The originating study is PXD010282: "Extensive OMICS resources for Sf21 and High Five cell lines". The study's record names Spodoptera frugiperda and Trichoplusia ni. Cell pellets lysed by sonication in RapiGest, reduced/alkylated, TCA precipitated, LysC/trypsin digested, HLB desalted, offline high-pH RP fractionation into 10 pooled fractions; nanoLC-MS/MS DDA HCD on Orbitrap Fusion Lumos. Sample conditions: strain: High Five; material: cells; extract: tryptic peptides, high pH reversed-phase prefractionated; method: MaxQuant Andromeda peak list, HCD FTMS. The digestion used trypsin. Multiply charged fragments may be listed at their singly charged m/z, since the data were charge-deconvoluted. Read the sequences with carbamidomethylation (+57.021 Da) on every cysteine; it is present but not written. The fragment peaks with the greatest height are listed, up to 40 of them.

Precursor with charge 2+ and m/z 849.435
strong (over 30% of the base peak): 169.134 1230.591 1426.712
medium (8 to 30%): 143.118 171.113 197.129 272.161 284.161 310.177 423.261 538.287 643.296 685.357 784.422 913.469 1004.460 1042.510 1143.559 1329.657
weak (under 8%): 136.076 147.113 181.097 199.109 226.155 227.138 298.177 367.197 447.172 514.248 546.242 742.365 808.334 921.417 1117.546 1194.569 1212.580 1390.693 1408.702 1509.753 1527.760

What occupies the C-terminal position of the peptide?
Lysine, symbol K.

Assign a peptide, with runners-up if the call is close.
#1 GLTPVSTEEVFDLYK - 99%

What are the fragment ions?
147.113: y1 | 310.177: y2 | 423.261: y3 | 538.287: y4 | 685.357: y5 | 784.422: y6 | 913.469: y7 | 1042.510: y8 | 1143.559: y9 | 1230.591: y10 | 1329.657: y11 | 1426.712: y12 | 1527.760: y13 | 171.113: b2 | 272.161: b3 | 1212.580: y10-H2O | 1408.702: y12-H2O | 1509.753: y13-H2O | 143.118: a2 | 169.134: int. PV-CO | 181.097: int. TP-H2O | 197.129: int. PV | 199.109: int. TP | 284.161: int. PVS | 298.177: int. TPV | 447.172: int. STEE | 514.248: int. PVSTE | 643.296: int. PVSTEE | 136.076: immonium Y

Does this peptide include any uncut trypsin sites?
Zero missed sites.

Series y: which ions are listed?
y1, y2, y3, y4, y5, y6, y7, y8, y9, y10, y11, y12 and y13.